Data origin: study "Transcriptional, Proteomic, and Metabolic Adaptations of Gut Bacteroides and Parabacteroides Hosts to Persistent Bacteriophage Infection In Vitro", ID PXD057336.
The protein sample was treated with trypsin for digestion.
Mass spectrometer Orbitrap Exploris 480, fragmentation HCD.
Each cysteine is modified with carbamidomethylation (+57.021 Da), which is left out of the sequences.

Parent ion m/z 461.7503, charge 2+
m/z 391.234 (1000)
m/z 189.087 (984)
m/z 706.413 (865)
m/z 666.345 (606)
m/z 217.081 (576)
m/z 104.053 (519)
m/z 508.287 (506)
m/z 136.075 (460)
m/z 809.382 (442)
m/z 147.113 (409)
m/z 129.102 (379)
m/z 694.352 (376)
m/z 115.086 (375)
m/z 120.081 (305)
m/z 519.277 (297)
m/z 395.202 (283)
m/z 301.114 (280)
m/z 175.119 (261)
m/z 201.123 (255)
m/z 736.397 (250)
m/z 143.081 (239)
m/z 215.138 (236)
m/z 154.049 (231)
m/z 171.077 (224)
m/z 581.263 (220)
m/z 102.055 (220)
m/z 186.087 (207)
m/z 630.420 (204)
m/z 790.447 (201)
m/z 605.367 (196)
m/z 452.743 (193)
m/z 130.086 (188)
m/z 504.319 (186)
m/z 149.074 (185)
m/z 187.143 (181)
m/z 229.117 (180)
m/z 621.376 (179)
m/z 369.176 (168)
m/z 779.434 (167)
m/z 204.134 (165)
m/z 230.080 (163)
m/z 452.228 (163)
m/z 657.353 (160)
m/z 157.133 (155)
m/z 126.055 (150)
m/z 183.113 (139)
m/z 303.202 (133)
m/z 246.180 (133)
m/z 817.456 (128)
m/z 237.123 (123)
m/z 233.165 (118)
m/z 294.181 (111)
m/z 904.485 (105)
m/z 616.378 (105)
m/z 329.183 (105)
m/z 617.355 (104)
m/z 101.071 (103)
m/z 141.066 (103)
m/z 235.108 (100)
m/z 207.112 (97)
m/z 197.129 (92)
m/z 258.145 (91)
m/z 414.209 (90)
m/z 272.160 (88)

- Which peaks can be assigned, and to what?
  y1 +K	147.113
y2 +F	294.181
y3 +P	391.234
y4 +L	504.319
y5 +T	605.367
y6 +T	706.413
b2 +SE	217.081
y1-H2O	129.102
y1-NH3	130.086
a2	189.087
precursor-H2O++	452.743
imm E	102.055
imm F	120.081

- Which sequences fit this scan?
  1) SETTLPFK	0.90
Likely interfering peptide: AAIFSEVGK (2+), giving b2 143.081, y2 204.134, y3 303.202, y5 519.277, y6 666.345, y7 779.434